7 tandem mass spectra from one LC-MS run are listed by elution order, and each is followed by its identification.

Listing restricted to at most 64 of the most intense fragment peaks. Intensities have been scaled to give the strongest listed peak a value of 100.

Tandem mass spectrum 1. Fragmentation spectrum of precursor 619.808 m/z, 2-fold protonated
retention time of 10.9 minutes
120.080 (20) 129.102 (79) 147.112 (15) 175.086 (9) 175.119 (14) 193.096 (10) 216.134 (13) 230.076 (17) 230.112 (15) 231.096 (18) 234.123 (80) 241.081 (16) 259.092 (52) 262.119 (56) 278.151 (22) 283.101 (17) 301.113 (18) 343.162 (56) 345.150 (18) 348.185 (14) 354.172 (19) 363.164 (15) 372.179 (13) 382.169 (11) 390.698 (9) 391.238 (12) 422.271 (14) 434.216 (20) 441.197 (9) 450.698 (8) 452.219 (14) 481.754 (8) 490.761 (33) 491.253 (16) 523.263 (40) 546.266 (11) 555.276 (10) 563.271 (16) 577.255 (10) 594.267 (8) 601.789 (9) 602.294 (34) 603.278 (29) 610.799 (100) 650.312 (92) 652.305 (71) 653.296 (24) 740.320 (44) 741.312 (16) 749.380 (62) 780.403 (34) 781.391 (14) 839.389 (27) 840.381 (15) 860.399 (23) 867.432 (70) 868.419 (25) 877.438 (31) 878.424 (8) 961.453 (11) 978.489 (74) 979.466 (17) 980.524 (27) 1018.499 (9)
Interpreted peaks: 175.119 [y1 +R], 452.219 [y3 +YN], 523.263 [y4 +A], 652.305 [y5 +E], 780.403 [y6 +K], 390.698 [y6^2], 867.432 [y7 +S], 434.216 [y7^2], 980.524 [y8 +L], 490.761 [y8^2], 555.276 [y9^2 +E], 259.092 [b2 +EE], 372.179 [b3 +L], 481.754 [y8-H2O^2], 241.081 [b2-H2O], 354.172 [b3-H2O], 441.197 [b4-H2O], 231.096 [a2], 610.799 [precursor-H2O^2]
Candidate: EELSKEAYNR
Reliability: 99%
Competing matches: none close
Monoisotopic mass: 1237.5939 Da
Probably mixed in: NFTQVSSQNSK/2 at m/z 620.30, with 147.112 [y1], 262.119 [b2], 348.185 [y3], 363.164 [b3], 650.312 [y6], 749.380 [y7], 877.438 [y8], 978.489 [y9]

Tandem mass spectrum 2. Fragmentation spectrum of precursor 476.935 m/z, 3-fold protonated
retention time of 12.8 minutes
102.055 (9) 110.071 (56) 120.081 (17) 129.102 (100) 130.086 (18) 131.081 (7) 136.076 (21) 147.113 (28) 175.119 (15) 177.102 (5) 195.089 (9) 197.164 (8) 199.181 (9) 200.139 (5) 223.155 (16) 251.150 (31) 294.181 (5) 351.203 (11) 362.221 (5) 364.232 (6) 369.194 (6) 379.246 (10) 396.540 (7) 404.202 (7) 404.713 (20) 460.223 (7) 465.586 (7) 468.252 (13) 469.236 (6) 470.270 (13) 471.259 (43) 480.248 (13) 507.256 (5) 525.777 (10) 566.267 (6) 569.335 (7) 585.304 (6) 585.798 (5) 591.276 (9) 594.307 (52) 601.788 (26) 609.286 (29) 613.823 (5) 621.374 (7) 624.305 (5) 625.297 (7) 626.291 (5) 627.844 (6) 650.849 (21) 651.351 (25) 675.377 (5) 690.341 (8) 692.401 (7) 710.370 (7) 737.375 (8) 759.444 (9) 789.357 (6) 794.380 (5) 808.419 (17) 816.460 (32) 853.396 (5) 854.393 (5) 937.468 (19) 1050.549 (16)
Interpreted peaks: 147.113 [y1 +K], 294.181 [y2 +F], 351.203 [y3 +G], 480.248 [y4 +E], 609.286 [y5 +E], 369.194 [y6^2 +K], 808.419 [y7 +A], 404.713 [y7^2], 937.468 [y8 +E], 469.236 [y8^2], 1050.549 [y9 +I], 525.777 [y9^2], 594.307 [y10^2 +H], 396.540 [y10^3], 650.849 [y11^2 +L], 379.246 [b3 +KLH], 621.374 [b5 +IE], 129.102 [y1-H2O], 130.086 [y1-NH3], 591.276 [y5-H2O], 585.304 [y10-H2O^2], 585.798 [y10-NH3^2], 362.221 [b3-NH3], 675.377 [b6-NH3], 471.259 [precursor-NH3^3], 200.139 [internal-AK], 223.155 [internal-LH-CO], 251.150 [internal-LH], 364.232 [internal-LHI], 102.055 [Imm-E], 110.071 [Imm-H], 120.081 [Imm-F], 651.351 [y11^2 13C]
Candidate: KLHIEAKEEGFK
Reliability: 99%
Competing matches: none close
Monoisotopic mass: 1427.7773 Da

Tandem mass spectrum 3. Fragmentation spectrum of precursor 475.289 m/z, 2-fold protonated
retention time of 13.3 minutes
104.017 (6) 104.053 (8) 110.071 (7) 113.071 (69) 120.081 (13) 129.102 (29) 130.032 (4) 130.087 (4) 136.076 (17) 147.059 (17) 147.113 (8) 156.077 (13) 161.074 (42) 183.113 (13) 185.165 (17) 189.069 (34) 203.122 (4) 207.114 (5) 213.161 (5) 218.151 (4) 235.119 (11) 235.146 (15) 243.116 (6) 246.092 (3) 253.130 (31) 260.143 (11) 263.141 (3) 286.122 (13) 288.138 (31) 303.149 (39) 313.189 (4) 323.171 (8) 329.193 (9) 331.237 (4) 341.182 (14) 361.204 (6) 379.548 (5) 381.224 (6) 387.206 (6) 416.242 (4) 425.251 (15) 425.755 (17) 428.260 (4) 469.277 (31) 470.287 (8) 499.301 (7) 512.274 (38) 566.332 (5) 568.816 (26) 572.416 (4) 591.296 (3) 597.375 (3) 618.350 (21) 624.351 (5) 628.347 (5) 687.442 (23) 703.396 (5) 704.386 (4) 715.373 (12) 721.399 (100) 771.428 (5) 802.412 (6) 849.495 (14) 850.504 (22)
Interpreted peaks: 147.113 [y1 +K], 218.151 [y2 +A], 331.237 [y3 +I], 572.416 [y5 +KI], 687.442 [y6 +D], 850.504 [y7 +Y], 425.755 [y7^2], 263.141 [b2 +VY], 129.102 [y1-H2O], 130.087 [y1-NH3], 235.146 [a2], 136.076 [Imm-Y]
Candidate: VYDKIIAK
Reliability: 90%
Competing matches: none close
Monoisotopic mass: 948.5644 Da

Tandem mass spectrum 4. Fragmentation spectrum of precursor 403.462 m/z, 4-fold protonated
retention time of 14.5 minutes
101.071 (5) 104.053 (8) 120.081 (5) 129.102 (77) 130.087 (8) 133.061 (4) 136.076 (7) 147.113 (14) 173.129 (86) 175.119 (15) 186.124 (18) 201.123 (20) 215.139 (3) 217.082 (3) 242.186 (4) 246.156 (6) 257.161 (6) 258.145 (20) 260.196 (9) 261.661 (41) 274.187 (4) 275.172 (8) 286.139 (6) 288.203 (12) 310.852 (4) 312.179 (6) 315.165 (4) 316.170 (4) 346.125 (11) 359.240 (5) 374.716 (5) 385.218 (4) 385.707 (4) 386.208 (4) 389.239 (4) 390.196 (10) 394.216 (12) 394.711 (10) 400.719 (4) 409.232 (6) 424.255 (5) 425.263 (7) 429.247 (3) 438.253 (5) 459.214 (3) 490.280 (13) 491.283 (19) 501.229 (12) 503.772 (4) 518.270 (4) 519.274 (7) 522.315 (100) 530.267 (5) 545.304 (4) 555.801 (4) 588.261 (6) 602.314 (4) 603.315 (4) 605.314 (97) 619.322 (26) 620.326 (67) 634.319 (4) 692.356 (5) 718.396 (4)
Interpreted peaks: 147.113 [y1 +K], 275.172 [y2 +Q], 390.196 [y3 +D], 242.186 [b2 +LK], 634.319 [b5 +NYD], 438.253 [b7^2 +KL], 503.772 [b8^2 +M], 129.102 [y1-H2O], 130.087 [y1-NH3], 257.161 [y2-H2O], 258.145 [y2-NH3], 501.229 [y4-NH3], 588.261 [y5-NH3], 429.247 [b7-H2O^2], 602.314 [b10-H2O^2], 101.071 [Imm-Q], 104.053 [Imm-M], 136.076 [Imm-Y]
Candidate: LKNYDKLMSQDQK
Reliability: 90%
Competing matches: none close
Monoisotopic mass: 1609.8134 Da

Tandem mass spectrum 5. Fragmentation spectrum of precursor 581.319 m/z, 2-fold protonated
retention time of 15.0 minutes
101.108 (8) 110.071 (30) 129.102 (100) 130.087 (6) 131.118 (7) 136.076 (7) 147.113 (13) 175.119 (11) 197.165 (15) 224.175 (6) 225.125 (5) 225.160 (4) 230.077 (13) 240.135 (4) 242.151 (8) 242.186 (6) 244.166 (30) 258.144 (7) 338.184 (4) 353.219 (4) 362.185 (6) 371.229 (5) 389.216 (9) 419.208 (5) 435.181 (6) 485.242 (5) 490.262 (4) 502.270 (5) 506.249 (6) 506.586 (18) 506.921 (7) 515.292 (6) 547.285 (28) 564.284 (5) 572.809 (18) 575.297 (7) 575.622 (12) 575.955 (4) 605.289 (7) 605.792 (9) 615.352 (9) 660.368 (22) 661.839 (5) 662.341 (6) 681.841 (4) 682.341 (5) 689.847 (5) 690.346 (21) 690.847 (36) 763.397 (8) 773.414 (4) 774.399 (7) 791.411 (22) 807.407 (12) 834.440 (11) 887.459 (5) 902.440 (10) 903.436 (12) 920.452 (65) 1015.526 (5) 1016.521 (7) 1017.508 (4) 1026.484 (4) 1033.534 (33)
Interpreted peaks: 147.113 [y1 +K], 389.216 [y3 +NQ], 490.262 [y4 +T], 547.285 [y5 +G], 660.368 [y6 +L], 791.411 [y7 +M], 920.452 [y8 +E], 1033.534 [y9 +I], 242.186 [b2 +KI], 371.229 [b3 +E], 502.270 [b4 +M], 615.352 [b5 +L], 887.459 [b8 +GTN], 1015.526 [b9 +Q], 129.102 [y1-H2O], 130.087 [y1-NH3], 258.144 [y2-NH3], 902.440 [y8-H2O], 224.175 [b2-H2O], 225.160 [b2-NH3], 353.219 [b3-H2O], 485.242 [b4-NH3], 101.108 [a1], 572.809 [precursor-NH3^2]
Candidate: KIEMLGTNQK
Reliability: 99%
Competing matches: none close
Monoisotopic mass: 1160.6223 Da

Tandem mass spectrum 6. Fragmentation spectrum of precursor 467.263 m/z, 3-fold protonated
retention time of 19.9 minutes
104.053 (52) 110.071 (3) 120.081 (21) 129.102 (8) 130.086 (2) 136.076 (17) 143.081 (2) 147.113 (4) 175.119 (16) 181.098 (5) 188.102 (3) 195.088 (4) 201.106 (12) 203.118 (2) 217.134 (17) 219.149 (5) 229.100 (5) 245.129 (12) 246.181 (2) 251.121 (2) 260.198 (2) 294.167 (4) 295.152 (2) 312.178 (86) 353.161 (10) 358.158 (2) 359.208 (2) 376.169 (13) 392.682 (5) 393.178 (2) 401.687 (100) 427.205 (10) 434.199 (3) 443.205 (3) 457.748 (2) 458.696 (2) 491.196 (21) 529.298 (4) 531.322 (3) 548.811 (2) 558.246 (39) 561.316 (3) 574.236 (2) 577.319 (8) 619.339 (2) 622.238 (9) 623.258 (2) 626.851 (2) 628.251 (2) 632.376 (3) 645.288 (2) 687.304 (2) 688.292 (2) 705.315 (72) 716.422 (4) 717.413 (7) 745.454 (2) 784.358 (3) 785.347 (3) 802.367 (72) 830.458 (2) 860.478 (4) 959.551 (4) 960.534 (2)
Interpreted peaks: 175.119 [y1 +R], 531.322 [y4 +EVK], 632.376 [y5 +T], 745.454 [y6 +L], 860.478 [y7 +D], 959.551 [y8 +V], 548.811 [y9^2 +H], 577.319 [y10^2 +G], 626.851 [y11^2 +V], 219.149 [a2], 110.071 [Imm-H], 120.081 [Imm-F]
Candidate: FVGHVDLTEVKR
Reliability: 90%
Competing matches: none close
Monoisotopic mass: 1398.7619 Da
Probably mixed in: MPFMDHR/2 at m/z 467.21, with 229.100 [b2], 312.178 [y2], 376.169 [b3], 427.205 [y3], 558.246 [y4], 622.238 [b5], 705.315 [y5], 802.367 [y6]

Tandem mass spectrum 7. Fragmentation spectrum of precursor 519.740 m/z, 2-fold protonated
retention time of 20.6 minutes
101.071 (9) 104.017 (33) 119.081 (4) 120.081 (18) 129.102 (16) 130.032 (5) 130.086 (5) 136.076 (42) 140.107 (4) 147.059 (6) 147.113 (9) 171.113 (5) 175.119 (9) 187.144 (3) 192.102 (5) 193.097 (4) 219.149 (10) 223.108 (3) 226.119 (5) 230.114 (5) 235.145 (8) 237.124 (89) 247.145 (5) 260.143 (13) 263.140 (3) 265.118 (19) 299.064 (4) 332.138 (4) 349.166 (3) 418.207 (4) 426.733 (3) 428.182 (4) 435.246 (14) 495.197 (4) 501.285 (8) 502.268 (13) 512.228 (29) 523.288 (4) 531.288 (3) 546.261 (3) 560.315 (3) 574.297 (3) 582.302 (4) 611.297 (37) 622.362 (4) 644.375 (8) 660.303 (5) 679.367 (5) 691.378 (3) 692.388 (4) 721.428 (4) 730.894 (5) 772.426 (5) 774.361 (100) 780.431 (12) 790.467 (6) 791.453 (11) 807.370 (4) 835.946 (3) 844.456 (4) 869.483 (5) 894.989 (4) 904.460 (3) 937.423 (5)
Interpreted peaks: 175.119 [y1 +R], 349.166 [y2 +C[+71.0371]], 512.228 [y3 +Y], 611.297 [y4 +V], 774.361 [y5 +Y], 937.423 [y6 +Y], 265.118 [b2 +TY], 428.182 [b3 +Y], 332.138 [y2-NH3], 237.124 [a2], 235.145 [internal-YV-CO], 263.140 [internal-YV], 136.076 [Imm-Y]
Candidate: TYYVYC[+71.0371]R
Reliability: 90%
Competing matches: none close

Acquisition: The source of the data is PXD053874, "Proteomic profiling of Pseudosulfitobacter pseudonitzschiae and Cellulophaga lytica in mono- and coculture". The study covers Cellulophaga lytica and Pseudosulfitobacter pseudonitzschiae. Sample details: material: cells from agar colonies; medium: RMAR agar (1.2% agar). The peptides come from proteins digested with trypsin. Mass spectrometer Orbitrap Exploris 480, fragmentation HCD.